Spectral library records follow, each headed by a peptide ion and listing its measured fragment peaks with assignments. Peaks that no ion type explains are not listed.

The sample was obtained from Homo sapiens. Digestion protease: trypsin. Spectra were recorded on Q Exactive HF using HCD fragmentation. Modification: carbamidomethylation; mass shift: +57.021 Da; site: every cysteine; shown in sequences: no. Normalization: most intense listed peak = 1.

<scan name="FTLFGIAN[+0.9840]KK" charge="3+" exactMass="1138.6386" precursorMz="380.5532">
<mz_values>84.08 86.10 120.08 129.10 130.09 147.11 187.14 197.13 205.10 215.14 221.13 231.11 231.14 233.16 244.13 249.12 257.20 258.18 261.16 275.21 315.17 318.18 344.20 372.23 390.23 443.26 461.27 548.28 574.36 631.38 778.45</mz_values>
<intensity_values>0.098 0.920 1.000 0.239 0.026 0.066 0.250 0.022 0.025 0.065 0.122 0.058 0.026 0.128 0.107 0.050 0.031 0.010 0.037 0.268 0.069 0.043 0.040 0.026 0.144 0.026 0.161 0.024 0.021 0.126 0.098</intensity_values>
<label>"imm. K-NH3" "imm. L/I" "imm. F" "y1-H2O" "y1-NH3" "y1" "internal TL-CO" "internal TL-H2O" "internal FG" "internal TL" "a2" "b2-H2O" "y4++" "internal LF-CO" "internal N[+0.9840]K" "b2" "y2-H2O" "y2-NH3" "internal LF" "y2" "internal AN[+0.9840]K" "internal LFG" "b3-H2O" "y3-H2O" "y3" "y4-H2O" "y4" "b5-H2O" "y5" "y6" "y7"</label>
</scan>
Certainty: 0.99

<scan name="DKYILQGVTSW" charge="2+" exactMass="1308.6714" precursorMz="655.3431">
<mz_values>101.07 136.08 159.09 205.10 226.12 240.13 244.13 258.14 274.12 285.16 292.13 299.17 389.18 393.18 398.24 407.19 492.28 520.28 605.37 633.36 761.42 818.44 917.51</mz_values>
<intensity_values>0.166 0.167 0.382 1.000 0.161 0.076 0.168 0.095 0.045 0.106 0.781 0.090 0.115 0.119 0.078 0.165 0.117 0.234 0.062 0.148 0.073 0.092 0.091</intensity_values>
<label>"imm. Q" "imm. Y" "imm. W" "y1" "b2-H2O" "internal GVT-H2O" "b2" "internal GVT" "y2-H2O" "internal QGV" "y2" "internal LQG" "b3-H2O" "y3" "internal LQGV" "b3" "a4" "b4" "a5" "b5" "b6" "b7" "b8"</label>
</scan>
Certainty: 0.99

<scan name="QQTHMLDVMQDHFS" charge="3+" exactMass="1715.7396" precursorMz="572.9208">
<mz_values>120.08 225.10 239.11 240.10 253.09 285.13 304.63 370.15 381.15 390.18 400.16 418.69 478.21 495.23 505.20 512.19 598.26 608.26 609.24 616.23 633.26 722.33 764.30 836.37 837.36 854.38 863.37 936.42 978.40</mz_values>
<intensity_values>0.509 0.098 0.331 0.106 0.240 0.172 0.130 0.096 0.178 0.279 0.120 0.469 0.517 0.116 0.133 0.197 0.140 0.140 0.483 0.211 0.262 0.227 0.362 0.138 1.000 0.120 0.102 0.189 0.147</intensity_values>
<label>"imm. F" "internal DH-CO" "b2-H2O" "b2-NH3" "internal DH" "internal HF" "b5-H2O++" "internal THM" "internal QDH" "y3" "internal DHF" "b7-H2O++" "b4-NH3" "b4" "y4" "internal MQDH" "b10-NH3++" "b5-H2O" "b5-NH3" "y5-NH3" "y5" "b6-NH3" "y6" "b7-H2O" "b7-NH3" "b7" "y7" "b8-NH3" "y8"</label>
</scan>
Certainty: 0.99